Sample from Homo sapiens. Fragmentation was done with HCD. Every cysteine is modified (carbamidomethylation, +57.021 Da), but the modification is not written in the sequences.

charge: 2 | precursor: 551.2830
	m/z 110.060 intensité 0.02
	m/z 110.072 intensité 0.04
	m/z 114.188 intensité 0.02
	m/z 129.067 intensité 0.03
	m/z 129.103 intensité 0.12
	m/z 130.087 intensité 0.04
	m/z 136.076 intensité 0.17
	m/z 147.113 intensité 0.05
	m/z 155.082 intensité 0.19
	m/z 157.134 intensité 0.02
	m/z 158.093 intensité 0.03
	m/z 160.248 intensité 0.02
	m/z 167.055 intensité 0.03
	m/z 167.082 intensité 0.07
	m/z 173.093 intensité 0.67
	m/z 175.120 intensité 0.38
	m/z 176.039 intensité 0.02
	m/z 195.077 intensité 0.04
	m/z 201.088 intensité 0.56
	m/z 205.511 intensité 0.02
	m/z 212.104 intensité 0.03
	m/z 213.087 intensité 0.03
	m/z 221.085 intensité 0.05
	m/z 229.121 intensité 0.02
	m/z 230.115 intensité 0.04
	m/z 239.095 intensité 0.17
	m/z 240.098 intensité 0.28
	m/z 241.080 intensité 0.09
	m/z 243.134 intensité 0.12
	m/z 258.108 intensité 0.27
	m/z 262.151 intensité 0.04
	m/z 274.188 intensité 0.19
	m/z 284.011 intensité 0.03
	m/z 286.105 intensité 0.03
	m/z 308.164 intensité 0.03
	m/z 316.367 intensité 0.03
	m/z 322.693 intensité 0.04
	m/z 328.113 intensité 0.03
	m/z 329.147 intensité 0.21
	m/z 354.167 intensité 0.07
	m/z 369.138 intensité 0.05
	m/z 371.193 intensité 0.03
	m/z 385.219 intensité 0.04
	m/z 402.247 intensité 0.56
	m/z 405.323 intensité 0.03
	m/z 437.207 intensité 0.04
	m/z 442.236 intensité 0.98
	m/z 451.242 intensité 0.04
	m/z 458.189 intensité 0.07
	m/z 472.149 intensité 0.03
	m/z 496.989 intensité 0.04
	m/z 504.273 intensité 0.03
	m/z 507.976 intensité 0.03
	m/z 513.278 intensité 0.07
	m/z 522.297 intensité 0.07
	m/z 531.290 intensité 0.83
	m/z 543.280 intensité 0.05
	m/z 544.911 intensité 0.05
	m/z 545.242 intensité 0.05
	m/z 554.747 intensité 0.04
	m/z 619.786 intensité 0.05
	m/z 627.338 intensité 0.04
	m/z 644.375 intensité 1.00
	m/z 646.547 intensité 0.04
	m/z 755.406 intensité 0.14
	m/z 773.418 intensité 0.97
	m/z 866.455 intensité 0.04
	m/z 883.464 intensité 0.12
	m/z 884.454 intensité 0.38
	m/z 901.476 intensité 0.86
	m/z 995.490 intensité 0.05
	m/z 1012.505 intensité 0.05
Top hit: AEQELEQVR
Estimated confidence: very high, 99%
Elemental formula: C45H76N14O18
Monoisotopic mass: 1100.5462 Da
Explained intensity: 80%
Bond coverage: 7 of 8
Source protein: Stromal interaction molecule 2 (STIM2, Q9P246)
Species: Homo sapiens
Order taken from the database: A1-E2
Assigned peaks:
158.093 → y1-17
173.093 → a2
175.120 → y1
201.088 → b2
230.115 → int EQ-28
240.098 → int EQ-18
243.134 → int EL
258.108 → int EQ
274.188 → y2
322.693 → y5^2
329.147 → b3
371.193 → int QEL
385.219 → y3-17
402.247 → y3
442.236 → y7-18^2
451.242 → y7^2
458.189 → b4
513.278 → y4-18
531.290 → y4
644.375 → y5
755.406 → y6-18
773.418 → y6
883.464 → y7-18
884.454 → y7-17
901.476 → y7
1012.505 → y8-18